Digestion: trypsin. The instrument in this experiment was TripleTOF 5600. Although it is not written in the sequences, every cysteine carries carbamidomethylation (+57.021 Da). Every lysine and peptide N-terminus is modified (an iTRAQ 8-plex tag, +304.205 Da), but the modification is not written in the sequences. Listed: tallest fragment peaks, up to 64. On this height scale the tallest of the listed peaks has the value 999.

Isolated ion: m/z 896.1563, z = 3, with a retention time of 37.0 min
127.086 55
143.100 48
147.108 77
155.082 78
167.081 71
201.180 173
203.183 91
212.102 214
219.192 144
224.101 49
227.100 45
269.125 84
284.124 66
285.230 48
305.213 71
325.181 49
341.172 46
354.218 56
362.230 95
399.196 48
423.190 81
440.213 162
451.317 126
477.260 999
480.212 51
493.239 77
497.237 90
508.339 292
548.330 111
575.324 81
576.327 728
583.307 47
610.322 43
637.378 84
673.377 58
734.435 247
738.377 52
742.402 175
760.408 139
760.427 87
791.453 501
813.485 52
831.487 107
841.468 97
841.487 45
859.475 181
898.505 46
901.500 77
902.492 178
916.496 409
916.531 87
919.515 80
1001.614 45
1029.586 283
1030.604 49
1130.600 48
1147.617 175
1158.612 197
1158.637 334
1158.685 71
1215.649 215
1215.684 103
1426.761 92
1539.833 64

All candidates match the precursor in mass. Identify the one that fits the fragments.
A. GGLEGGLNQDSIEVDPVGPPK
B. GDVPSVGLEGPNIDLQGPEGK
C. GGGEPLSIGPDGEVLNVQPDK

Which one? B, GDVPSVGLEGPNIDLQGPEGK. For the b and y ions, the match counts are 3 for A, 19 for B and 5 for C.

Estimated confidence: 99%
Identified fragments:
int GP-CO	127.086
int GP	155.082
int PN	212.102
int PE	227.100
int GPN	269.125
int EGP	284.124
intact tag	305.213
b1	362.230
int PNID	440.213
y1	451.317
b2	477.260
y2	508.339
a3	548.330
b3	576.327
int PSVGLE	583.307
y3	637.378
b4	673.377
y4	734.435
b5-H2O	742.402
b5	760.408
y5	791.453
a6	831.487
b6-H2O	841.468
b6	859.475
b7-H2O	898.505
y6-H2O	901.500
y6-NH3	902.492
b7	916.496
y6	919.515
b8	1029.586
y8-NH3	1130.600
y8	1147.617
b9	1158.637
b10	1215.649
b12	1426.761
b13	1539.833